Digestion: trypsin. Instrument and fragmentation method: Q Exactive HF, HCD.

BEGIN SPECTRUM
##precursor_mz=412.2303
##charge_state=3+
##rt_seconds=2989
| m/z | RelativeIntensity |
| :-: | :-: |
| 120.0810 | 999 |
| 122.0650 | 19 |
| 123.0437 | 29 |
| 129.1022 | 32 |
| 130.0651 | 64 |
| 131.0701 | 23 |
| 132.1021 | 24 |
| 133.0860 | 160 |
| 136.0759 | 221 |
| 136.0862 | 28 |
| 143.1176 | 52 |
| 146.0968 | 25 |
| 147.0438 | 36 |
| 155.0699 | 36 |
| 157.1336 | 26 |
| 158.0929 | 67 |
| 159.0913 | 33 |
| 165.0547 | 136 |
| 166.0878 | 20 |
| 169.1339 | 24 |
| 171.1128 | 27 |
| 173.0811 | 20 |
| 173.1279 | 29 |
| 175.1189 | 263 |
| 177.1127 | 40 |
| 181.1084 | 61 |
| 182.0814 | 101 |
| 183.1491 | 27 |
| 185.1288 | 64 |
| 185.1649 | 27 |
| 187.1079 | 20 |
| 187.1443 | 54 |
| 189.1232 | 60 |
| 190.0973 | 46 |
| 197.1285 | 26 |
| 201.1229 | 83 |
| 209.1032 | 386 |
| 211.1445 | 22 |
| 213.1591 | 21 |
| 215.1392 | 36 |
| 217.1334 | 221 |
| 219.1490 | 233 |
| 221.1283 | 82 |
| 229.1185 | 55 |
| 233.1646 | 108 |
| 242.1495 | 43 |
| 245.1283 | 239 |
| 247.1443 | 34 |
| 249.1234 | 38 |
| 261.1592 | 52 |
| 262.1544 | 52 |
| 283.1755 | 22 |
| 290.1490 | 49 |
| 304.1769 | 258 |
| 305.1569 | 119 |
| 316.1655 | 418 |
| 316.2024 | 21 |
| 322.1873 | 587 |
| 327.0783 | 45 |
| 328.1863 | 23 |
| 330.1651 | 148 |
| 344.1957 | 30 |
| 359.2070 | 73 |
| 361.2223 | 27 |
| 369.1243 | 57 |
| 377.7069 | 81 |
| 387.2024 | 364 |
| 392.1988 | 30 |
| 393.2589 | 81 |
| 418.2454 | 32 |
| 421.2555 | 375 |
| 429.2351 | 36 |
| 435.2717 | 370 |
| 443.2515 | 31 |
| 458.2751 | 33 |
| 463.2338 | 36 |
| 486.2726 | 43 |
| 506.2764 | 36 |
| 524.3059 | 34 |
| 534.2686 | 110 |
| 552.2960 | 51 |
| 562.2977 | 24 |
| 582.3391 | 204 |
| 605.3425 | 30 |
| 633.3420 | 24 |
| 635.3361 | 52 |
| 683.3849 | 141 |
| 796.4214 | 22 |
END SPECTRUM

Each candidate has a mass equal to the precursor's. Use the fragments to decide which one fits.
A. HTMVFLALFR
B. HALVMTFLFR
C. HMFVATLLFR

Candidate B, HALVMTFLFR.

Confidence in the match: confident
Ion assignments:
mz,ion
120.08,F immonium
322.19,b3
209.10,b2
421.26,b4
435.27,y3
175.12,y1
304.18,b3-H2O
582.34,y4
683.38,y5
305.16,y2-NH3
233.16,int FL-CO
221.13,int TF-CO
393.26,a4
158.09,y1-NH3
185.13,int AL
181.11,a2
261.16,int FL
635.34,b6-H2O
552.30,b5
249.12,int TF
418.25,y3-NH3
185.16,int LV-CO
157.13,int AL-CO
796.42,y6-H2O
213.16,int LV